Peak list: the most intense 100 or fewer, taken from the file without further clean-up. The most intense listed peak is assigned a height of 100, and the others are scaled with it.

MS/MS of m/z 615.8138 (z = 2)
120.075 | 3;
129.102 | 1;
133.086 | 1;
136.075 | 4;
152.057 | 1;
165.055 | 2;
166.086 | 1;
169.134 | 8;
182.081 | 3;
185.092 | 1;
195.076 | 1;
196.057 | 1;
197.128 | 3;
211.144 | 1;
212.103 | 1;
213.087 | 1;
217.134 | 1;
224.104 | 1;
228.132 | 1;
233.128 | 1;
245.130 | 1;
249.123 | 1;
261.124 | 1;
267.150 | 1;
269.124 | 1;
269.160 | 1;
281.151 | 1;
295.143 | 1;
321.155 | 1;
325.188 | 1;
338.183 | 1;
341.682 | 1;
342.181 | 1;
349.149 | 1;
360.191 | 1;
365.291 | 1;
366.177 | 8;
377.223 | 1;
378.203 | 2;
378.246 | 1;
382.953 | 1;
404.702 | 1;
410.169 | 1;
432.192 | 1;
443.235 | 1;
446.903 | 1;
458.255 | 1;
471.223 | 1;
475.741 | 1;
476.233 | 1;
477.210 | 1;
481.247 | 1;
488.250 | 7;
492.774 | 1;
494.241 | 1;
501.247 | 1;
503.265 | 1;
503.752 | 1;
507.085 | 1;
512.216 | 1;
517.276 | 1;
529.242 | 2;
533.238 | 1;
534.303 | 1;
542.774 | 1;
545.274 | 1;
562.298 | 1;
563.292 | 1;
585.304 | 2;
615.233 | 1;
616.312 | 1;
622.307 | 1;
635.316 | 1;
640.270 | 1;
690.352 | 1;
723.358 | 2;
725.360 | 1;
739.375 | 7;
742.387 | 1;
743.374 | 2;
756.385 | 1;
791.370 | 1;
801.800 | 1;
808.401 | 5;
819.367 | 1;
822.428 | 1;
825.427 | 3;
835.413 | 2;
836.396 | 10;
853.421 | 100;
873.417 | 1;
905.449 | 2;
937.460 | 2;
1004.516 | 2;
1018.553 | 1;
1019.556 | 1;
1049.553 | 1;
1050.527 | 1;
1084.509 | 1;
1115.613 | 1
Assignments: 853.421 b8; 836.396 b8-NH3; 169.134 internal-PV-CO; 366.177 internal-PPGN; 488.250 b4; 739.375 b7; 136.075 immonium Y; 825.427 a8; 182.081 y1; 197.128 internal-PV; 378.203 y3; 743.374 y7; 585.304 b5; 835.413 b8-H2O; 562.298 internal-PPGNPV; 325.188 internal-PVQ; 471.223 b4-NH3; 269.124 internal-PGN; 233.128 a2; 261.124 b2; 360.191 b3; 1050.527 y10-NH3; 342.181 b3-H2O; 281.151 y2; 212.103 internal-NP
Rank 1: YPVQPPGNPVY 0.99
Modified residues: none; Molecular formula: C59H83N13O16; Monoisotopic mass: 1229.6081 Da; Share of listed intensity explained: 76%; Bonds covered: 8 of 10

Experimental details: The sample was taken from Homo sapiens. Conditions of this sample: strain: C1R.B*35:01; material: B-lymphoblastoid cells; genotype: transfected with HLA-B*35:01; treatment: uninfected; extract: HLA class I peptides immunopurified with W6/32 antibody; fraction: pool 5. Enzyme: none (no digestion step). These spectra were measured on Q Exactive.